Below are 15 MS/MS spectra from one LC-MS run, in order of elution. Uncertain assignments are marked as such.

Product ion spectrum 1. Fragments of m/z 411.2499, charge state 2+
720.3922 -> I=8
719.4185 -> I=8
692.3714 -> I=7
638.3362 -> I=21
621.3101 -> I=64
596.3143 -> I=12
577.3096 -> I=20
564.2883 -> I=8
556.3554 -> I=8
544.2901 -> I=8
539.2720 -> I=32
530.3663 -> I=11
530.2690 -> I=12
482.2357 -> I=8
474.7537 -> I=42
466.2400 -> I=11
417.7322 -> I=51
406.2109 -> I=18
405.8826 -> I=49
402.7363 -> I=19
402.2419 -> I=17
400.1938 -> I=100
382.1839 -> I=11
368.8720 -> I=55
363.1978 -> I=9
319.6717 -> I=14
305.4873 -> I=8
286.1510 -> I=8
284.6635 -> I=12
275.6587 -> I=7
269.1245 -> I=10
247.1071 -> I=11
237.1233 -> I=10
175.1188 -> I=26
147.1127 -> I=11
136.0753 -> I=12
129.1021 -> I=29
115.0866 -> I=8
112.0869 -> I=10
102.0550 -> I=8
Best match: QYAALKK
Match confidence: good
Elemental formula: C38H64N10O10
Precursor error: +5.5 ppm
Precursor neutral mass: 820.485 Da
Labelled peaks:
m/z 129.10: y1-H2O
m/z 136.08: immonium Y
m/z 147.11: y1
m/z 402.24: precursor-H2O++
m/z 402.74: precursor-NH3++
m/z 530.27: b5-NH3
m/z 530.37: y5

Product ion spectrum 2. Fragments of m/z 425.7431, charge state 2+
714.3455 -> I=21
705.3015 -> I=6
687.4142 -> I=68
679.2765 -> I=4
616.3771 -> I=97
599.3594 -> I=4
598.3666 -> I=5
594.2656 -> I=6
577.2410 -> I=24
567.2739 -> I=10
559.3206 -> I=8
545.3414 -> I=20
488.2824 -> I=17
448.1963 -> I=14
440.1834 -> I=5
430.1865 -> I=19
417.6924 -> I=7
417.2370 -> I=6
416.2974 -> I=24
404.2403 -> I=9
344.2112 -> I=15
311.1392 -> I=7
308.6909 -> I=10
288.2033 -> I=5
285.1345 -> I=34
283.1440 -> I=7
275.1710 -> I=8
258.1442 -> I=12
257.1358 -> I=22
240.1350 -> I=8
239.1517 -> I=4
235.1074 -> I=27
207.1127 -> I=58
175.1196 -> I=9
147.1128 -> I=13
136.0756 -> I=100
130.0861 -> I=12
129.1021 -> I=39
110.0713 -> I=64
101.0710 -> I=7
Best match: YAAEIRK
Match confidence: firm
Elemental formula: C38H63N11O11
Precursor error: +0.9 ppm
Precursor neutral mass: 849.472 Da
Labelled peaks:
m/z 129.10: y1-H2O
m/z 130.09: y1-NH3
m/z 136.08: immonium Y
m/z 147.11: y1
m/z 207.11: a2
m/z 235.11: b2
m/z 308.69: y5++
m/z 344.21: y6++
m/z 416.30: y3
m/z 545.34: y4
m/z 598.37: y5-H2O
m/z 616.38: y5
m/z 687.41: y6

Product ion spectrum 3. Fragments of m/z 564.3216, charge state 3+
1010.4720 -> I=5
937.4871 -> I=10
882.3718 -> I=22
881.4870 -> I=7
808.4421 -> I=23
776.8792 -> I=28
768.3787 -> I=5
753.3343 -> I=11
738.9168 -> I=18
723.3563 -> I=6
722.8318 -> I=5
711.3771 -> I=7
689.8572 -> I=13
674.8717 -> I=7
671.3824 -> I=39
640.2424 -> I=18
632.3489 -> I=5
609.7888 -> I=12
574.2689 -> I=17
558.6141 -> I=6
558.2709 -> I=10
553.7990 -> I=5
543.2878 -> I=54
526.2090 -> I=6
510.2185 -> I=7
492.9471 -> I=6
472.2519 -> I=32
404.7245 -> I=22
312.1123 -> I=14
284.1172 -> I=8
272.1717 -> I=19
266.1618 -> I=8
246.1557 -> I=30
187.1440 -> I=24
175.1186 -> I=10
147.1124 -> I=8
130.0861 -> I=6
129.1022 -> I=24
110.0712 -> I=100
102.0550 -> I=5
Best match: TIKKNPQGLAHDAAVK
Match confidence: good
Elemental formula: C74H127N23O22
Precursor error: -5.7 ppm
Precursor neutral mass: 1689.943 Da
Labelled peaks:
m/z 110.07: immonium H
m/z 129.10: y1-H2O
m/z 130.09: y1-NH3
m/z 147.11: y1
m/z 187.14: a2
m/z 492.95: y14+++
m/z 553.80: y11++
m/z 674.87: y13++
m/z 711.38: y7
m/z 738.92: y14++
m/z 881.49: y9

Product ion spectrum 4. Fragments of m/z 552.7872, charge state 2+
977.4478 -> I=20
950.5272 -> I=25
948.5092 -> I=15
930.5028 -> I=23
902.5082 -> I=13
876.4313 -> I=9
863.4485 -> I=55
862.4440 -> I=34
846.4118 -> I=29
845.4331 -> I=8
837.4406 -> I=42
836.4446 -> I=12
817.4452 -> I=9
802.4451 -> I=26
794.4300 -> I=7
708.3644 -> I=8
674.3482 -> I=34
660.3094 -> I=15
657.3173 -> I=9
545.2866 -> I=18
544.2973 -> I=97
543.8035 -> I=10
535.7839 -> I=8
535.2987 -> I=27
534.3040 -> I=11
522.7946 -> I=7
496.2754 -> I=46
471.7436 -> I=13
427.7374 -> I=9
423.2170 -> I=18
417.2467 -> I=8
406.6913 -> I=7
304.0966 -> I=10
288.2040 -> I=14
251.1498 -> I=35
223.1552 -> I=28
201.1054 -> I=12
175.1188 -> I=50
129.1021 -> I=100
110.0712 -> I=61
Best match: KMSVNNHFK
Match confidence: good
Elemental formula: C48H77N15O13S
Precursor error: +4.7 ppm
Precursor neutral mass: 1103.560 Da
Labelled peaks:
m/z 110.07: immonium H
m/z 129.10: y1-H2O
m/z 423.22: y7++
m/z 545.29: y4
m/z 845.43: y7

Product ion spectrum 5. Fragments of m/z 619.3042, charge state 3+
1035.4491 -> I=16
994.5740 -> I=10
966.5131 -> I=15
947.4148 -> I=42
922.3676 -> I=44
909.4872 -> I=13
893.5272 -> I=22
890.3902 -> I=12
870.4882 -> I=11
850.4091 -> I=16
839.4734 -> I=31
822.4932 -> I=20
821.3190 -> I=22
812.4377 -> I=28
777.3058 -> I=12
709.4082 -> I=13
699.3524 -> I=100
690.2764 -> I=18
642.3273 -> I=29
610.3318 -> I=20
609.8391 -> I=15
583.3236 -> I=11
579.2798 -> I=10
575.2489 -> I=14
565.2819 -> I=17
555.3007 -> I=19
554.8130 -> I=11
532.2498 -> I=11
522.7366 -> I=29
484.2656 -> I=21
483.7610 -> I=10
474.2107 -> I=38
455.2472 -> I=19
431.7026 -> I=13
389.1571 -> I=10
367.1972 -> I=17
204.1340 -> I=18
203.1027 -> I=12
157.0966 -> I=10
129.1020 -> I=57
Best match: GVCQHHDLGPLGSAAHTR
Match confidence: firm
Elemental formula: C77H122N28O24S
Precursor error: +0.0 ppm
Precursor neutral mass: 1854.891 Da
Labelled peaks:
m/z 129.10: a2
m/z 157.10: b2
m/z 389.16: b7++
m/z 455.25: y9++
m/z 474.21: b9++
m/z 483.76: y10++
m/z 484.27: y4
m/z 522.74: b10++
m/z 555.30: y5
m/z 579.28: b11++
m/z 642.33: y6
m/z 699.35: y7
m/z 777.31: b7
m/z 812.44: y8
m/z 850.41: y16++
m/z 890.39: b8
m/z 909.49: y9
m/z 947.41: b9
m/z 966.51: y10

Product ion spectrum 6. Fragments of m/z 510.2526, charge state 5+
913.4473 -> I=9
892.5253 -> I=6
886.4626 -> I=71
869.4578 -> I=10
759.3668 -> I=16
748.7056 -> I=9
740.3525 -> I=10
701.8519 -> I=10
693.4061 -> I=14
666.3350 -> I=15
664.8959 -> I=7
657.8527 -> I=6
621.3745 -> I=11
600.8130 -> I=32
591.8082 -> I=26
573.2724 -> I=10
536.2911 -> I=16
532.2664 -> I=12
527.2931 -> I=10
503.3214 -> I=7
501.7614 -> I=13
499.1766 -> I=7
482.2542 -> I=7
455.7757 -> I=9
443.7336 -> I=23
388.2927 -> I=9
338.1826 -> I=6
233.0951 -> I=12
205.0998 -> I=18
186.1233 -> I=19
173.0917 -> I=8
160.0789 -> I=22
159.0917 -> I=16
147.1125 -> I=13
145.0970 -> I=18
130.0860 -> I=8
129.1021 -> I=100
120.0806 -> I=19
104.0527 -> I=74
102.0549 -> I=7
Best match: MTANNAKWLDAMEGKPGNDDLKK
Match confidence: firm
Elemental formula: C108H175N31O36S2
Precursor error: +0.3 ppm
Precursor neutral mass: 2546.227 Da
Labelled peaks:
m/z 102.05: immonium E
m/z 104.05: immonium M
m/z 129.10: y1-H2O
m/z 130.09: y1-NH3
m/z 145.10: TA-CO internal
m/z 147.11: y1
m/z 159.09: immonium W
m/z 173.09: TA internal
m/z 186.12: GK internal
m/z 205.10: a2
m/z 233.10: b2
m/z 388.29: y3
m/z 443.73: y8++
m/z 499.18: PGNDD internal
m/z 503.32: y4
m/z 536.29: y10++
m/z 573.27: b10++
m/z 591.81: y11-H2O++
m/z 600.81: y11++
m/z 666.34: y12++
m/z 701.85: y13++
m/z 748.71: y20+++
m/z 759.37: y14++
m/z 886.46: y8

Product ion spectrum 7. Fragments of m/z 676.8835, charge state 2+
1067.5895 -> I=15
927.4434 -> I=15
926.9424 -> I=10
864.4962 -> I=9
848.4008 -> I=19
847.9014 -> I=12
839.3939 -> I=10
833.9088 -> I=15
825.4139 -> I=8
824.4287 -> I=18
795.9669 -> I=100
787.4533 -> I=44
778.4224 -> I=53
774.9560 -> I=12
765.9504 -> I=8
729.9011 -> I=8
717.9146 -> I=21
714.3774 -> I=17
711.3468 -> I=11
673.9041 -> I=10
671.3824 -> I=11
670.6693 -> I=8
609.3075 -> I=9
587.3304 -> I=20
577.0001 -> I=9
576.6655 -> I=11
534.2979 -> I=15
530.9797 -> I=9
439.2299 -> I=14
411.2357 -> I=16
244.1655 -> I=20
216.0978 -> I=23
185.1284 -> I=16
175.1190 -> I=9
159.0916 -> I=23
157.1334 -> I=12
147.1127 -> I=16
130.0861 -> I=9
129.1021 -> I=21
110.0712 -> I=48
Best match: ALTPEYIHAIPK
Match confidence: good
Elemental formula: C64H101N15O17
Precursor error: +1.8 ppm
Precursor neutral mass: 1351.752 Da
Labelled peaks:
m/z 110.07: immonium H
m/z 129.10: y1-H2O
m/z 130.09: y1-NH3
m/z 147.11: y1
m/z 157.13: a2
m/z 185.13: b2
m/z 244.17: y2
m/z 534.30: y9++
m/z 711.35: PEYIHA internal
m/z 1067.59: y9

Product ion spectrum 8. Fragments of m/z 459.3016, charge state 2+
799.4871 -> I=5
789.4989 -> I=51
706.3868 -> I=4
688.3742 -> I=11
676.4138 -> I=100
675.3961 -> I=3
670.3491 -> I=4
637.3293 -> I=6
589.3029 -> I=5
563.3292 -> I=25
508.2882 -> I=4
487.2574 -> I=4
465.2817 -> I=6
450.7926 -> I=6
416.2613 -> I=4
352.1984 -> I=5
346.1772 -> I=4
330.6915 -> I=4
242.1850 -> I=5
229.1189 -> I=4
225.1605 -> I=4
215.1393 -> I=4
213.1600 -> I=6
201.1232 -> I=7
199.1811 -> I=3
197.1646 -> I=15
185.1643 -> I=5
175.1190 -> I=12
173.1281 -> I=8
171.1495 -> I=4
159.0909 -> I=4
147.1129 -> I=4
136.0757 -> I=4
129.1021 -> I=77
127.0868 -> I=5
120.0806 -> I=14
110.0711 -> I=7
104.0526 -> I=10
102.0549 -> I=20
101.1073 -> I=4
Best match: KILFQLR
Match confidence: firm
Elemental formula: C44H76N12O9
Precursor error: +3.1 ppm
Precursor neutral mass: 916.589 Da
Labelled peaks:
m/z 101.11: a1
m/z 120.08: immonium F
m/z 175.12: y1
m/z 225.16: b2-NH3
m/z 242.19: b2
m/z 416.26: y3
m/z 563.33: y4
m/z 676.41: y5
m/z 789.50: y6

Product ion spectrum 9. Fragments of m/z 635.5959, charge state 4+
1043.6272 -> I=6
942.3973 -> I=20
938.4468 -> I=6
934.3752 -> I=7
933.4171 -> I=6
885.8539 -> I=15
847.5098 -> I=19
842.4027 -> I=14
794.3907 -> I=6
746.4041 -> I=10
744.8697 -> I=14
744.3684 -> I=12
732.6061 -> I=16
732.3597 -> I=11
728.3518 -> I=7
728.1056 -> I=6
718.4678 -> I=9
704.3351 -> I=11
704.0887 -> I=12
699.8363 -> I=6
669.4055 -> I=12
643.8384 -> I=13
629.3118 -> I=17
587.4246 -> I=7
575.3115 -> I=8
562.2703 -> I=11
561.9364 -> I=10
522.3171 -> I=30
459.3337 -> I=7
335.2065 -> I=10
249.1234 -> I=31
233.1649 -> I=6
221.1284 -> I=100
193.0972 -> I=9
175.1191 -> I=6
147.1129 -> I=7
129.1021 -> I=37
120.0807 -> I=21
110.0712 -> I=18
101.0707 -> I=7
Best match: FGDIRLGGGPAVIHGTANHPNLVAR
Match confidence: tentative
Precursor neutral mass: 2538.354 Da
Labelled peaks:
m/z 110.07: immonium H
m/z 120.08: immonium F
m/z 175.12: y1
m/z 335.21: y6++
m/z 575.31: y11++
m/z 643.84: y12++
m/z 669.41: y6

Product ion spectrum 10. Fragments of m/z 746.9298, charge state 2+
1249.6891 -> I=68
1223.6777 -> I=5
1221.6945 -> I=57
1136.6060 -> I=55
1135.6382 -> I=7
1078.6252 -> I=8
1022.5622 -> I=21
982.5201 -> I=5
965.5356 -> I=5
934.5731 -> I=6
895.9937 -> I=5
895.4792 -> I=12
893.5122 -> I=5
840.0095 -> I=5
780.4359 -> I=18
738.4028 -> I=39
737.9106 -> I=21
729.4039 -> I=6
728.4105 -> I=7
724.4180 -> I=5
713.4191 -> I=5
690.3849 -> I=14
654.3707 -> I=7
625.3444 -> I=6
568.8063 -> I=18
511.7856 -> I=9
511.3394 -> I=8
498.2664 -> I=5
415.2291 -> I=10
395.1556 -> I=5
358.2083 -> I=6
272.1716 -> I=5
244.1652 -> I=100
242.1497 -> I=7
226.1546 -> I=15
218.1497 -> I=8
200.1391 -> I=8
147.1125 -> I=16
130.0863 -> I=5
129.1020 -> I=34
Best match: LQLRPGDLENIPK
Match confidence: firm
Elemental formula: C66H113N19O20
Precursor error: +2.8 ppm
Precursor neutral mass: 1491.845 Da
Labelled peaks:
m/z 129.10: y1-H2O
m/z 130.09: y1-NH3
m/z 147.11: y1
m/z 226.15: y2-H2O
m/z 242.15: b2
m/z 244.17: y2
m/z 511.34: b4
m/z 511.79: b9++
m/z 568.81: b10++
m/z 625.34: b11++
m/z 690.38: y12++
m/z 713.42: y6
m/z 780.44: b7
m/z 893.51: b8
m/z 982.52: y9
m/z 1022.56: b9
m/z 1136.61: b10
m/z 1221.69: a11
m/z 1249.69: b11
Probably co-isolated: IPADRIGELIGPGGK/2 at m/z 746.93, with y4 358.21, y5 415.23, b9 965.54, b10 1078.63

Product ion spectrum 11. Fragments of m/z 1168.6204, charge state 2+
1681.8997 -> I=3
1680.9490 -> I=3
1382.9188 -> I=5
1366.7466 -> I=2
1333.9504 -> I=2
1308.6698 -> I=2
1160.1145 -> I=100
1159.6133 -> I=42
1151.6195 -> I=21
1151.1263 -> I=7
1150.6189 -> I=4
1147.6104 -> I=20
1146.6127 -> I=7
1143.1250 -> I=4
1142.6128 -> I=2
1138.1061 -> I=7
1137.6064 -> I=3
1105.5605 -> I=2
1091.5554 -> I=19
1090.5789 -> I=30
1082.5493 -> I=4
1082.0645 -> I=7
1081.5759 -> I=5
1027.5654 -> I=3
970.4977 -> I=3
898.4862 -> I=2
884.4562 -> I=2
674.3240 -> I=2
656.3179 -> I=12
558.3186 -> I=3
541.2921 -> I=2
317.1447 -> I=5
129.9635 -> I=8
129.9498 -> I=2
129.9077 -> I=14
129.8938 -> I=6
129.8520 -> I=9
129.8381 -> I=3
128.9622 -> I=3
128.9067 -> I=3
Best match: GMPVRDTGRPIEVPVGQCVLGR
Match confidence: tentative
Precursor neutral mass: 2335.226 Da
Labelled peaks:
m/z 541.29: b5
m/z 656.32: b6
m/z 898.49: y17++
m/z 970.50: b9
m/z 1027.57: y10
m/z 1081.58: b21++
m/z 1159.61: precursor-H2O++
m/z 1160.11: precursor-NH3++
m/z 1366.75: y13
m/z 1680.95: y16

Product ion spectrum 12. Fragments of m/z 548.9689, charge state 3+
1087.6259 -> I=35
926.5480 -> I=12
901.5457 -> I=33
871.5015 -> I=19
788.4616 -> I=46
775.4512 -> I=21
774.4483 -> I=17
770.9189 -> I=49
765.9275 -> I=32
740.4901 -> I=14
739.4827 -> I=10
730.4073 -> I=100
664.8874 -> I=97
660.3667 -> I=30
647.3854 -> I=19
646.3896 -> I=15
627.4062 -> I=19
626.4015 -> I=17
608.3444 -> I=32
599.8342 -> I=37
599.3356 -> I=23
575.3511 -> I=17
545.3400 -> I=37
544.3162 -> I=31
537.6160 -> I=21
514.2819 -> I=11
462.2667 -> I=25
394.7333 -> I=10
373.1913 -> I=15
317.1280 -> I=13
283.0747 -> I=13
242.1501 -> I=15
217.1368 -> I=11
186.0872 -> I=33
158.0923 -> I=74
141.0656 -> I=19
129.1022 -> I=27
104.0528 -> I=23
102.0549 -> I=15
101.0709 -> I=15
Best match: NAMLQWIKDERLK
Match confidence: firm
Elemental formula: C73H121N21O20S
Precursor error: +1.9 ppm
Precursor neutral mass: 1643.885 Da
Labelled peaks:
m/z 101.07: immonium Q
m/z 102.05: immonium E
m/z 104.05: immonium M
m/z 129.10: y1-H2O
m/z 158.09: a2
m/z 186.09: b2
m/z 242.15: LQ internal
m/z 317.13: b3
m/z 373.19: MLQ internal
m/z 394.73: y6++
m/z 544.32: y8++
m/z 545.34: y4
m/z 599.34: y9-H2O++
m/z 599.83: y9-NH3++
m/z 608.34: y9++
m/z 660.37: y5
m/z 664.89: y10++
m/z 730.41: y11++
m/z 765.93: y12++
m/z 788.46: y6
m/z 901.55: y7
m/z 1087.63: y8
Probably co-isolated: RVLLGSLEGAAITSVR/3 at m/z 547.99, with y4 462.27, y5 575.35, b6 626.40, y6 646.39, b7 739.48, y8 774.45

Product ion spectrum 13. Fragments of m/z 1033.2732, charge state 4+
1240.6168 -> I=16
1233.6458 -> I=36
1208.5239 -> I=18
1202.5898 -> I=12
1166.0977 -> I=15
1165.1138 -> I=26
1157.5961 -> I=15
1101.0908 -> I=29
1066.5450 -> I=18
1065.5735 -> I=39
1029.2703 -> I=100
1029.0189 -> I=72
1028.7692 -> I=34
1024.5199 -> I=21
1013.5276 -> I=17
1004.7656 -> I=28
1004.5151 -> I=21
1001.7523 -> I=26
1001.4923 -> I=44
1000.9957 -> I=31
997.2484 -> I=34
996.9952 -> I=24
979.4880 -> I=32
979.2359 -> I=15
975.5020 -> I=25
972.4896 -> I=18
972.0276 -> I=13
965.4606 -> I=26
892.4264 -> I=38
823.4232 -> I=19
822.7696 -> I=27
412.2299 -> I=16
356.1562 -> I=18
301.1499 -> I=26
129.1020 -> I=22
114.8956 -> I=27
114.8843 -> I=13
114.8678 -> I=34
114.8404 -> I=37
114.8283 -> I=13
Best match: DFIRDMISDDLASGKHQAPVTRFPPEPNGYLHIGHAK
Match confidence: tentative
Precursor neutral mass: 4129.064 Da
Labelled peaks:
m/z 129.10: y1-H2O
m/z 412.23: y4
m/z 822.77: y22+++
m/z 892.43: b16-H2O++
m/z 965.46: b17++
m/z 975.50: b26+++
m/z 1001.00: b18++
m/z 1001.49: b18++ isotope
m/z 1004.52: y36++++
m/z 1004.77: y36++++ isotope
m/z 1028.77: precursor-H2O++++
m/z 1029.02: precursor-NH3++++
m/z 1029.27: precursor-NH3++++ isotope
m/z 1065.57: y19++
m/z 1101.09: y20++
m/z 1165.11: y21++
m/z 1202.59: b32+++
m/z 1208.52: b10
m/z 1233.65: y22++

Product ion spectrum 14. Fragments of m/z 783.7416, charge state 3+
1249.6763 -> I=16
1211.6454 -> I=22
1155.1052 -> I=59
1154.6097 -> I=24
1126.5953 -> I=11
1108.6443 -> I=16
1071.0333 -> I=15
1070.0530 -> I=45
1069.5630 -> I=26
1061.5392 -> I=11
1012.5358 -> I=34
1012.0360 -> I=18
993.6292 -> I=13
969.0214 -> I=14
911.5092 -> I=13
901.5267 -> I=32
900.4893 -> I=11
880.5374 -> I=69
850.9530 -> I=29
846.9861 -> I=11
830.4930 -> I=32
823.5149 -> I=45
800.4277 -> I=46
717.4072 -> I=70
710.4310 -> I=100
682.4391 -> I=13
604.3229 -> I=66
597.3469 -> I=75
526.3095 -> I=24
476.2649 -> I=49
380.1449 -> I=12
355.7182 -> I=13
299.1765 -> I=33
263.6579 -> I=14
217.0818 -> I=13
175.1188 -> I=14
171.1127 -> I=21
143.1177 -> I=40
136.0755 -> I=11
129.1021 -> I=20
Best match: GISEYVTPEQWEQLTATLRK
Match confidence: tentative
Precursor neutral mass: 2348.203 Da
Labelled peaks:
m/z 129.10: y1-H2O
m/z 136.08: immonium Y
m/z 143.12: a2
m/z 171.11: b2
m/z 800.43: y13++
m/z 850.95: y14++
m/z 900.49: y15++
Probably co-isolated: RIQQALLGLDSDESVKKNSFAILQGLMR/4 at m/z 783.44, with y1 175.12, y4 476.26, b4 526.31, b5 597.35, y5 604.32, b6 710.43, y6 717.41, b7 823.51, y7 830.49, b8 880.54, y8 901.53, b10 1108.64, y11 1249.68

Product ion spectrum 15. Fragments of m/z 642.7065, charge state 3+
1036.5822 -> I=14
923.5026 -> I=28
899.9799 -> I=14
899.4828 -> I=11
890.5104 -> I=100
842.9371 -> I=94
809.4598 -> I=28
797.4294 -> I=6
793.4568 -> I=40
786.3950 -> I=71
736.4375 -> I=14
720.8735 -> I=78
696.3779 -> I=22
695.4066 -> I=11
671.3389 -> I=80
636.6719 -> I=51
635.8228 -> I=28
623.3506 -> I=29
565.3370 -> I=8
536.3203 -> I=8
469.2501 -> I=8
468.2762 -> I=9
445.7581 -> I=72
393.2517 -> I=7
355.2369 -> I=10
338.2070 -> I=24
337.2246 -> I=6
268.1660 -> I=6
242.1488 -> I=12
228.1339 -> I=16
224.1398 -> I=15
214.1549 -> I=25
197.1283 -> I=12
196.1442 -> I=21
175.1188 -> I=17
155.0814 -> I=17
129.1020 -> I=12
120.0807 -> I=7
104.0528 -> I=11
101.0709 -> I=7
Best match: LNPKLEPMLPGLSTLFR
Match confidence: good
Elemental formula: C89H148N22O23S
Precursor error: +8.7 ppm
Precursor neutral mass: 1925.098 Da
Labelled peaks:
m/z 104.05: immonium M
m/z 120.08: immonium F
m/z 175.12: y1
m/z 228.13: b2
m/z 268.17: LPG internal
m/z 445.76: y8++
m/z 536.32: y4
m/z 565.34: PKLEP internal
m/z 623.35: y5
m/z 695.41: b6
m/z 696.38: PKLEPM internal
m/z 736.44: y6
m/z 793.46: y7
m/z 890.51: y8
m/z 923.50: b8
m/z 1036.58: b9

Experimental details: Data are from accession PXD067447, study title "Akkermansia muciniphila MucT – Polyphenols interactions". The sample was sourced from Akkermansia muciniphila ATCC BAA-835. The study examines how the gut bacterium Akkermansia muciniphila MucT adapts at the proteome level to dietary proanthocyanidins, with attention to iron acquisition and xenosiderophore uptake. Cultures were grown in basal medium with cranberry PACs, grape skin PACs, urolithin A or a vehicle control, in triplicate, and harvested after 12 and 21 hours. Sample conditions: strain: MucT (ATCC BAA-835); material: cells; medium: basal medium; treatment: vehicle control; time: 21 h. Digestion: trypsin. Fragmentation: HCD; instrument: Orbitrap Exploris 480.